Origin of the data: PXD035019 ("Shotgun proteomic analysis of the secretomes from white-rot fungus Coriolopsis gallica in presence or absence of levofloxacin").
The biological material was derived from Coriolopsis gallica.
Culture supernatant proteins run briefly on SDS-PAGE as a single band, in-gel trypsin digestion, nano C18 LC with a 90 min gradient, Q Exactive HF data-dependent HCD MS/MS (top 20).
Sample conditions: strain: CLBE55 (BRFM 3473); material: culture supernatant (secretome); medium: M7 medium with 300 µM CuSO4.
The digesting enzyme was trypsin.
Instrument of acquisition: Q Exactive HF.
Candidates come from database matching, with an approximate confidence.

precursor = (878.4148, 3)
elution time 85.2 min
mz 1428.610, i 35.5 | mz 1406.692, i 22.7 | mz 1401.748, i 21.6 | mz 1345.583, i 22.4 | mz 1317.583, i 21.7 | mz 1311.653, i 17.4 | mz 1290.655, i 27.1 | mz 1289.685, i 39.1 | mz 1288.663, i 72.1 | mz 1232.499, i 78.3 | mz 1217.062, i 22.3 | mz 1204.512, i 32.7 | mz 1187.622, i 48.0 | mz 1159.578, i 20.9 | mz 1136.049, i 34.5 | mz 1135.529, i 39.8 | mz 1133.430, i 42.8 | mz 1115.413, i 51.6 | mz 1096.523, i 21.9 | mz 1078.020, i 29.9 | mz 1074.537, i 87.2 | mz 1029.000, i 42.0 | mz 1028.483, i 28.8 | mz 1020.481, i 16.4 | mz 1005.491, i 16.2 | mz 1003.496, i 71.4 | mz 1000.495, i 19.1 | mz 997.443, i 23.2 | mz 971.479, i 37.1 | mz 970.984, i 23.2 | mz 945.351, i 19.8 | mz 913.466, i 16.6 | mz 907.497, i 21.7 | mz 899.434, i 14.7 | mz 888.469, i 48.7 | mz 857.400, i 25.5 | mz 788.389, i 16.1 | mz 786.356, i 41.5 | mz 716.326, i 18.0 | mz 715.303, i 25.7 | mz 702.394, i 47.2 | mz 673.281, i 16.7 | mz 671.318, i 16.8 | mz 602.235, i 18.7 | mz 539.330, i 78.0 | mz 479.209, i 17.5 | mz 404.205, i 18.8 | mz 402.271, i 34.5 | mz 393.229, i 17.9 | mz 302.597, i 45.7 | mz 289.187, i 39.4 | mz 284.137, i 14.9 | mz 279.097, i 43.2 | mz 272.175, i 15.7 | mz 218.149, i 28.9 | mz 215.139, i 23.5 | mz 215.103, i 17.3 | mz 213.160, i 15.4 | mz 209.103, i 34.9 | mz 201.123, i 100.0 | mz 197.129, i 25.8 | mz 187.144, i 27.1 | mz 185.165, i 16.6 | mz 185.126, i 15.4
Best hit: SLYDVDDDSTVITLADWYHLAAK with a sodium ion in place of a proton (+21.982 Da) (unlocalised) (prob. 0.90)
From protein: laccase (lcc1, A0A1X9J0N4) | Observed mass: 2632.223 Da
Matched peaks:
218.149  y2
289.187  y3
402.271  y4
539.330  y5
702.394  y6
888.469  y7
1003.496  y8
1074.537  y9
1187.622  y10
1288.663  y11
1401.748  y12
913.466  y16++
970.984  y17++
1028.483  y18++
1078.020  y19++
1135.529  y20++
1217.062  y21++
201.123  b2
479.209  b4
945.351  b8
1133.430  b10
1232.499  b11
1345.583  b12
1115.413  b10-H2O
1428.610  b13-H2O
1204.512  a11
1317.583  a12
185.126  internal LA
185.165  internal VI-CO
187.144  internal IT-CO
197.129  internal IT-H2O
213.160  internal VI
215.103  internal DV
215.139  internal IT
279.097  internal YD
393.229  internal HLAA
602.235  internal DWYH
971.479  y17++ M+1
1029.000  y18++ M+1
1136.049  y20++ M+1
1289.685  y11 M+1